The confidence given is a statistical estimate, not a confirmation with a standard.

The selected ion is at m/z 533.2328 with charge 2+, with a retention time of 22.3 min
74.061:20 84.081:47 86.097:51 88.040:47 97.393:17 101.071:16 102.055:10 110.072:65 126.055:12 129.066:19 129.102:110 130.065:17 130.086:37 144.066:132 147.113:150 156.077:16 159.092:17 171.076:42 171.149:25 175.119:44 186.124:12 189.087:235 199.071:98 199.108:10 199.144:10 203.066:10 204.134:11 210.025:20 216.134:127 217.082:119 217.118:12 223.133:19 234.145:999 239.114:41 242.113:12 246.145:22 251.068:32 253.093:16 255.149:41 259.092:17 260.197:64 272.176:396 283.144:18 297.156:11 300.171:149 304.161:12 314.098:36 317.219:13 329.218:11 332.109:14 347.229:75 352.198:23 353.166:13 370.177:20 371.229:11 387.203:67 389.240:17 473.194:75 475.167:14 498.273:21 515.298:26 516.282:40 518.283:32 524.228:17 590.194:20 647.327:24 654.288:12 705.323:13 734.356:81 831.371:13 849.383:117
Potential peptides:
* DTDSEEEIK [0.99]
Modifications: none | Molecular formula: C42H68N10O22 | Mass error: +0.1 ppm | Intensity explained: 32% | Cleavages seen: 7 of 8 | Observed mass: 1064.451 Da
Assigned peaks:
74.061,Imm-T
84.081,Imm-K-NH3
86.097,Imm-L/I
88.040,a(1)
102.055,Imm-E
129.102,y(1)-H2O
130.086,y(1)-NH3
147.113,y(1)
189.087,a(2)
199.071,b(2)-H2O
217.082,b(2)
260.197,y(2)
314.098,b(3)-H2O
332.109,b(3)
371.229,y(3)-H2O
389.240,y(3)
475.167,int SEEE
518.283,y(4)
524.228,p-H2O(2+)
647.327,y(5)
734.356,y(6)
831.371,y(7)-H2O
849.383,y(7)

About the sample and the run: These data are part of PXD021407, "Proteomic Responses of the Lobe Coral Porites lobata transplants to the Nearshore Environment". Material from Porites lobata was analysed. Recorded for this sample: material: coral fragment; extract: host S9 post-mitochondrial protein fraction, tryptic digest. Enzyme used for proteolysis: trypsin. Mass spectrometer Q Exactive, fragmentation HCD.